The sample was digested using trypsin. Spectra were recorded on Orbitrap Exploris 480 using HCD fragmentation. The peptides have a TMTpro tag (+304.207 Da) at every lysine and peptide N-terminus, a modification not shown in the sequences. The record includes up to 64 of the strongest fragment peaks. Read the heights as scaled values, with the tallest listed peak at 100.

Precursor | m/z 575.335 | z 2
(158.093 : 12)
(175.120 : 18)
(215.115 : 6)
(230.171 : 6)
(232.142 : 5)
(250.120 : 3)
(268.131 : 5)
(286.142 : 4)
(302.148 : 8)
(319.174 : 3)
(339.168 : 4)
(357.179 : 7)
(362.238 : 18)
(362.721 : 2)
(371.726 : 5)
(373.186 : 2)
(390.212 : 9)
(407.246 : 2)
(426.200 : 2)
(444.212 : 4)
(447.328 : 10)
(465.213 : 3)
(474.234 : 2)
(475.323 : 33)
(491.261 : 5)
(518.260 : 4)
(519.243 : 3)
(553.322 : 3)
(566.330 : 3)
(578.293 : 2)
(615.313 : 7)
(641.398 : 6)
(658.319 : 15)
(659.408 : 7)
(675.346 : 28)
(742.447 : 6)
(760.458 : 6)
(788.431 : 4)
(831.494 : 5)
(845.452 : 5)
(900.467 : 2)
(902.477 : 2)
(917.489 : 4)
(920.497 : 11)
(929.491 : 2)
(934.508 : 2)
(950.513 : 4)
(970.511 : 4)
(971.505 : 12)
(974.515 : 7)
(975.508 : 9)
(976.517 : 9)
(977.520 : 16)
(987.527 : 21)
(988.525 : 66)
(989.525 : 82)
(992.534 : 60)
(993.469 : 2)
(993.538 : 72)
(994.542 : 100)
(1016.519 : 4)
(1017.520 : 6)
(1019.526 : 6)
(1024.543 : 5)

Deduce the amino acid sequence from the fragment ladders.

The uncharged mass of the precursor at m/z 575.335 (2+) is 1148.655 Da.

y series from the C-terminal end, starting value H2O + H+ (19.018):
y1 175.120: +156.102 = R
y2 232.142: +57.022 = G
y3 319.174: +87.032 = S
y4 390.212: +71.038 = A
y5 491.261: +101.049 = T
y6 578.293: +87.032 = S
y7 675.346: +97.053 = P
y8 788.431: +113.085 = L/I
Delta mass, final y ion to intact peptide (MH+): 361.23 = G with the terminal +304.21

b ladder from the N-terminus, baseline proton = 1.007:
b1 362.238: +361.231 = G with the terminal +304.21
b2 475.323: +113.085 = L/I
b4 659.408: +184.085 = possibly P + S
b5 760.458: +101.050 = T
b6 831.494: +71.036 = A
Gap between the last b ion and the whole peptide (MH+, less water): 300.16 = a gap, not read here

The matched peptide reads GLPSTASGR and has a calculated mass of 1148.647 Da. The mass differences alone cannot distinguish L from I.

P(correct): 0.99
Peaks accounted for:
* 158.093 = y1-NH3+
* 175.120 = y1+
* 215.115 = y2-NH3+
* 232.142 = y2+
* 268.131 = int. PST-H2O
* 286.142 = int. PST
* 302.148 = y3-NH3+
* 319.174 = y3+
* 357.179 = int. PSTA
* 362.238 = b1+
* 373.186 = y4-NH3+
* 390.212 = y4+
* 444.212 = int. PSTAS
* 447.328 = a2+
* 474.234 = y5-NH3+
* 475.323 = b2+
* 491.261 = y5+
* 566.330 = p-H2O++
* 578.293 = y6+
* 641.398 = b4-H2O+
* 658.319 = y7-NH3+
* 659.408 = b4+
* 675.346 = y7+
* 742.447 = b5-H2O+
* 760.458 = b5+
* 788.431 = y8+
* 831.494 = b6+